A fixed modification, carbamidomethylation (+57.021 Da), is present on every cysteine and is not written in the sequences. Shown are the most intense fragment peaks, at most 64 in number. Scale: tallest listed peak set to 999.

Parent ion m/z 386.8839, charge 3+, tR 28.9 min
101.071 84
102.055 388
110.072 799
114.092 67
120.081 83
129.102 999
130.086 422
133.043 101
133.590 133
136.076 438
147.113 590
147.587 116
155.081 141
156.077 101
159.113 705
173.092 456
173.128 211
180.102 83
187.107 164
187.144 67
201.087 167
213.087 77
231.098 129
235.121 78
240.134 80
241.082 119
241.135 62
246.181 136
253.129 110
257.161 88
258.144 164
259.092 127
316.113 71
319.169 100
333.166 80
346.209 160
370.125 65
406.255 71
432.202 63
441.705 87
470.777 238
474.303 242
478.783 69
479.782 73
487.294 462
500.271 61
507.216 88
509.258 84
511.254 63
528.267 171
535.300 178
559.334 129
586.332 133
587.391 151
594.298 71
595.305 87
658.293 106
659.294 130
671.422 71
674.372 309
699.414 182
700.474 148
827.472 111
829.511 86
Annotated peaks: {"imm(Q)": 101.071, "imm(E)": 102.055, "y1-H2O": 129.102, "y1-NH3": 130.086, "y1": 147.113, "a2": 173.092, "b2": 201.087, "y2-H2O": 257.161, "y2-NH3": 258.144, "y3": 346.209, "y7-H2O^2": 406.255, "y8-H2O^2": 470.777, "y4": 474.303, "y8^2": 479.782, "y9-H2O^2": 535.300, "y5": 587.391, "y6": 700.474, "y7": 829.511}
Proposed peptide: AEEELIKAQK, 0.99
Calculated mass: 1157.6292 Da | Share of listed intensity explained: 40% | Organism: Homo sapiens | Order not shown by the fragments: A1-E2, A8-Q9

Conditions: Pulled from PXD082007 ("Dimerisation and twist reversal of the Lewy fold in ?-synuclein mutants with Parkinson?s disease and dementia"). The origin of the sample is Homo sapiens. Experimental condition: material: brain; extract: sarkosyl-insoluble fraction; method: label-free LC-MS/MS, Q Exactive Plus. Digestion enzyme: trypsin. Frag. method: HCD.